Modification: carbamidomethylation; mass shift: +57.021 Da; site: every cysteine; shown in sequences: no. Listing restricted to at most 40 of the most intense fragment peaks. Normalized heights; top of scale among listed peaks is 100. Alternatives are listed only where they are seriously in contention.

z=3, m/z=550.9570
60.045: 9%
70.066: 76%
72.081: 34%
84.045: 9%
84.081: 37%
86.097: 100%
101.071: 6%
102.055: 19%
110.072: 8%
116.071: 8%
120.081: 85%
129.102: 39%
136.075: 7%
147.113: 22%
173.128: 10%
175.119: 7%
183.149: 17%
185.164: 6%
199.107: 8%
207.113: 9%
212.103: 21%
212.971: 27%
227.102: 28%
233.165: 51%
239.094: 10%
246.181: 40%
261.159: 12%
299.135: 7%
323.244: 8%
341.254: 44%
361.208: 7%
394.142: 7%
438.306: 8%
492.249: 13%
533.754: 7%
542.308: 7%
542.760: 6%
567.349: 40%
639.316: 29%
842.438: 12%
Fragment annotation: 147.113 = y(1)+ +K, 246.181 = y(2)+ +V, 361.208 = y(3)+ +D, 492.249 = y(4)+ +M, 639.316 = y(5)+ +F, 542.760 = y(9)++, 341.254 = b(3)+ +KIV, 438.306 = b(4)+ +P, 567.349 = b(5)+ +E, 129.102 = y(1)-H2O+, 533.754 = y(9)-H2O++, 323.244 = b(3)-H2O+, 199.107 = internal PE-CO, 212.103 = internal PN, 227.102 = internal PE, 299.135 = internal PNS, 394.142 = internal FMD, 60.045 = Imm-S, 70.066 = Imm-P, 72.081 = Imm-V, 84.045 = Imm-E-H2O, 84.081 = Imm-K-NH3, 86.097 = Imm-L/I, 102.055 = Imm-E, 120.081 = Imm-F
First choice: KIVPEPNSFFMDVK [0.99]
Modified residues: none
Precursor error: +0.3 ppm
Intensity explained: 78%
Bond coverage: 8 of 13
Neutral mass: 1649.849 Da
Order not fixed by the main ion series: K1-V3, P6-F9

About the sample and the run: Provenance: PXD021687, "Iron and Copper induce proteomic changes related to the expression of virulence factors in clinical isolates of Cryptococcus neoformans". Source species: Cryptococcus neoformans VNI. Sample details: strain: clinical isolate 2807 (VNI); material: cytoplasmic protein extract of yeast cells; medium: minimal medium. The sample was digested using trypsin. MS used: Q Exactive HF.